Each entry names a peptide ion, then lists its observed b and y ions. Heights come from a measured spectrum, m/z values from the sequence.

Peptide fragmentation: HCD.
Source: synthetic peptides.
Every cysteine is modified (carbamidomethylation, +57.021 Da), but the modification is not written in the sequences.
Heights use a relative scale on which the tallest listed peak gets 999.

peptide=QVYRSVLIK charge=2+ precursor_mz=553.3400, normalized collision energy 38
147.113 / 688 = y1,
228.134 / 49 = b2,
260.197 / 247 = y2,
317.669 / 28 = b5 2+,
367.203 / 46 = b6 2+,
373.281 / 37 = y3,
391.198 / 17 = b3,
423.745 / 9 = b7 2+,
547.299 / 70 = b4,
559.381 / 17 = y5,
634.331 / 173 = b5,
733.399 / 550 = b6,
846.483 / 999 = b7,
878.546 / 191 = y7,
959.567 / 150 = b8,
977.614 / 90 = y8

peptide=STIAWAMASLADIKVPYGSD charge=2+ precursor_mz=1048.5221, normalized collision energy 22
373.208 / 59 = b4,
538.214 / 999 = y5,
559.287 / 34 = b5,
630.325 / 56 = b6,
637.283 / 151 = y6,
761.365 / 45 = b7,
765.378 / 363 = y7,
828.445 / 21 = b16 2+,
832.402 / 112 = b8,
862.422 / 25 = y16 2+,
878.462 / 107 = y8,
909.977 / 20 = b17 2+,
919.434 / 30 = b9,
993.489 / 205 = y9,
1064.526 / 301 = y10,
1103.555 / 84 = b11,
1177.610 / 85 = y11,
1218.582 / 97 = b12,
1264.642 / 168 = y12,
1331.666 / 107 = b13,
1335.679 / 82 = y13,
1459.761 / 30 = b14,
1537.757 / 63 = y15,
1558.830 / 460 = b15

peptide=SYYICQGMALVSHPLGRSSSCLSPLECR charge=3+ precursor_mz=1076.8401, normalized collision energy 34
175.119 / 282 = y1,
251.103 / 787 = b2,
335.150 / 379 = y2,
414.166 / 639 = b3,
674.329 / 128 = y5,
754.851 / 126 = y13 2+,
859.919 / 611 = y15 2+,
860.913 / 160 = b15 2+,
928.449 / 361 = y16 2+,
971.965 / 508 = y17 2+,
1021.499 / 512 = y18 2+,
1078.041 / 444 = y19 2+,
1113.560 / 563 = y20 2+,
1179.080 / 137 = y21 2+,
1207.590 / 999 = y22 2+,
1271.620 / 414 = y23 2+,
1351.635 / 861 = y24 2+,
1408.177 / 184 = y25 2+

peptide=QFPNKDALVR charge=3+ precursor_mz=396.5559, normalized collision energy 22
175.119 / 41 = y1,
194.139 / 9 = y3 2+,
274.187 / 126 = y2,
276.134 / 47 = b2,
287.171 / 17 = y5 2+,
351.219 / 37 = y6 2+,
387.271 / 140 = y3,
408.240 / 104 = y7 2+,
456.767 / 999 = y8 2+,
458.309 / 133 = y4,
530.301 / 62 = y9 2+,
573.336 / 177 = y5,
701.430 / 43 = y6,
815.473 / 11 = y7

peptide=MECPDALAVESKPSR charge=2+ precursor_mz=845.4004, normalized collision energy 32
175.119 / 83 = y1,
261.090 / 310 = b2,
262.151 / 17 = y2,
359.204 / 333 = y3,
421.121 / 350 = b3,
487.299 / 64 = y4,
529.304 / 46 = y10 2+,
574.331 / 278 = y5,
586.817 / 17 = y11 2+,
635.344 / 266 = y12 2+,
703.373 / 332 = y6,
704.238 / 68 = b6,
715.359 / 330 = y13 2+,
779.880 / 24 = y14 2+,
802.442 / 405 = y7,
873.479 / 760 = y8,
888.359 / 25 = b8,
986.563 / 403 = y9,
1057.600 / 321 = y10,
1172.627 / 163 = y11,
1269.680 / 999 = y12,
1429.710 / 98 = y13

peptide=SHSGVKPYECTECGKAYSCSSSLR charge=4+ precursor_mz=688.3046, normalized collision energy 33
175.119 / 225 = y1,
225.098 / 999 = b2,
312.130 / 126 = b3,
462.267 / 104 = y4,
468.220 / 121 = b5,
549.299 / 204 = y5,
652.286 / 91 = b17 3+,
709.330 / 252 = y6,
752.830 / 136 = y13 2+,
796.362 / 455 = y7,
842.707 / 136 = y22 3+,
947.890 / 181 = y16 2+,
959.425 / 397 = y8,
1030.462 / 532 = y9,
1077.948 / 403 = y18 2+

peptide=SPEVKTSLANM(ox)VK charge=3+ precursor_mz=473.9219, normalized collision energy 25
147.113 / 85 = y1,
185.092 / 353 = b2,
246.181 / 41 = y2,
254.133 / 7 = y4 2+,
289.652 / 70 = y5 2+,
314.135 / 136 = b3,
321.676 / 58 = b6 2+,
346.194 / 61 = y6 2+,
365.193 / 42 = b7 2+,
389.710 / 13 = y7 2+,
393.217 / 47 = y3,
413.203 / 82 = b4,
421.735 / 68 = b8 2+,
457.253 / 25 = b9 2+,
504.281 / 226 = y9 2+,
507.260 / 375 = y4,
541.298 / 35 = b5,
553.816 / 352 = y10 2+,
578.297 / 815 = y5,
587.792 / 33 = b11 2+,
618.337 / 999 = y11 2+,
637.326 / 24 = b12 2+,
642.346 / 56 = b6,
666.863 / 438 = y12 2+,
691.381 / 160 = y6,
729.378 / 74 = b7,
778.413 / 137 = y7,
842.462 / 33 = b8,
879.460 / 143 = y8,
913.499 / 9 = b9,
1007.555 / 24 = y9,
1106.624 / 5 = y10

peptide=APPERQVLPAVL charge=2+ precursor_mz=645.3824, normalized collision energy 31
132.102 / 37 = y1,
169.097 / 417 = b2,
231.170 / 191 = y2,
302.207 / 16 = y3,
389.714 / 59 = b7 2+,
399.260 / 254 = y4,
446.256 / 267 = b8 2+,
494.782 / 356 = b9 2+,
512.344 / 34 = y5,
530.301 / 234 = b10 2+,
551.294 / 18 = b5,
579.835 / 52 = b11 2+,
609.864 / 38 = y11 2+,
679.352 / 36 = b6,
778.421 / 158 = b7,
891.505 / 999 = b8,
895.572 / 14 = y8,
988.557 / 36 = b9,
1059.595 / 364 = b10,
1121.668 / 293 = y10,
1158.663 / 45 = b11